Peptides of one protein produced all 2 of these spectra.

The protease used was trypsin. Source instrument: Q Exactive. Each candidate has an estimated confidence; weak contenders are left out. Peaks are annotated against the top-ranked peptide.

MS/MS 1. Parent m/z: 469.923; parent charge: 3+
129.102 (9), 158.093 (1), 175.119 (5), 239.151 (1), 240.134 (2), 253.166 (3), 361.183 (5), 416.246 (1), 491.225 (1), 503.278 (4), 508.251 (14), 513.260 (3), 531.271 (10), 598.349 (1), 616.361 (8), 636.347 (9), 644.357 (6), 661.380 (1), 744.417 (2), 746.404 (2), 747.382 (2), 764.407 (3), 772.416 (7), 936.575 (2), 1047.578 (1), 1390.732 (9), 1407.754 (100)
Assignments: parent = 1407.75, y4 = 508.25, b5 = 531.27, y5 = 636.35, a6 = 616.36, b7 = 772.42, b6 = 644.36, y3 = 361.18, y1 = 175.12, a5 = 503.28, b5-H2O = 513.26, y6 = 764.41, b2-NH3 = 253.17, y6-NH3 = 747.38, a7 = 744.42, y1-NH3 = 158.09, b9 = 1047.58, y4-NH3 = 491.23
First choice: LRCASIQKFGER, probability 99%

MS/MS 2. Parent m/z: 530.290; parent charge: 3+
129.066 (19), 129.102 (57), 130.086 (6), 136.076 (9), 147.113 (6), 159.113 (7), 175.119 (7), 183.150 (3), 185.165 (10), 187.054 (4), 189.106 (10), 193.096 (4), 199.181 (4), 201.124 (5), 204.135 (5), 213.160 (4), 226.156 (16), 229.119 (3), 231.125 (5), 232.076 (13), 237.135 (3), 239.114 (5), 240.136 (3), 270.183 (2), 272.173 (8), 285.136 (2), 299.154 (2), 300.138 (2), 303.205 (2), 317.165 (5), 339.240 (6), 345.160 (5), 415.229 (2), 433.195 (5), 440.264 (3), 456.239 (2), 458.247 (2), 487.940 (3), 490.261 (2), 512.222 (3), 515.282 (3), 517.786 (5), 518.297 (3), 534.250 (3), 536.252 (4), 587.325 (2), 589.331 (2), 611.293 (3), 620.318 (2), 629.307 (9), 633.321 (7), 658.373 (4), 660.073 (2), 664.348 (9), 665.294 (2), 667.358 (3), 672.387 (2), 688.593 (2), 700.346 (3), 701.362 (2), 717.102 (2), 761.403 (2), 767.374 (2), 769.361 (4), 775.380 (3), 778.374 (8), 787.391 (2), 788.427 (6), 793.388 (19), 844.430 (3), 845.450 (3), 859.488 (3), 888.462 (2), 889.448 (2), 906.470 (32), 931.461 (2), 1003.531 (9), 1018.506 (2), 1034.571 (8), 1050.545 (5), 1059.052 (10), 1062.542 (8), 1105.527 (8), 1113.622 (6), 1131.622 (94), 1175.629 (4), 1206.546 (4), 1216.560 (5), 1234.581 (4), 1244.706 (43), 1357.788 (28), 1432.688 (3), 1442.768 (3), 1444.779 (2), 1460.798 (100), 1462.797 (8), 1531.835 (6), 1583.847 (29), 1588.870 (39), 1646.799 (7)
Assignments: y12 = 1460.80, y9 = 1131.62, y1-H2O = 129.10, y10 = 1244.71, y7 = 906.47, y11 = 1357.79, y6 = 793.39, b2 = 129.07, int(PK) = 226.16, b3 = 232.08, y5 = 664.35, y8 = 1034.57, y9-H2O = 1113.62, y1-NH3 = 130.09, y1 = 147.11, int(LPK) = 339.24, y13 = 1531.84, b4 = 345.16, y8²⁺ = 517.79, a4 = 317.17, y6-H2O = 775.38, b13 = 1442.77, y7-H2O = 888.46, b5 = 458.25, y7-NH3 = 889.45, y3-NH3 = 415.23
First choice: GACLLPKIETMREK, probability 99%
Looks chimeric with: HTFSGVASVESSSGEAFHVGK (4+), giving y2 = 204.14, b2 = 239.11, y3 = 303.21, y4 = 440.26, b6 = 629.31, y6 = 658.37, b7 = 700.35, y8 = 844.43, y9 = 931.46, y11 = 1105.53

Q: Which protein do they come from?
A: Albumin (ALB, P02769, Bos taurus).

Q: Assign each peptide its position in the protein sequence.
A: GACLLPKIETMREK (198-211), LRCASIQKFGER (221-232).

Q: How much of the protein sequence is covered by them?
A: 26 of its 607 residues (4%).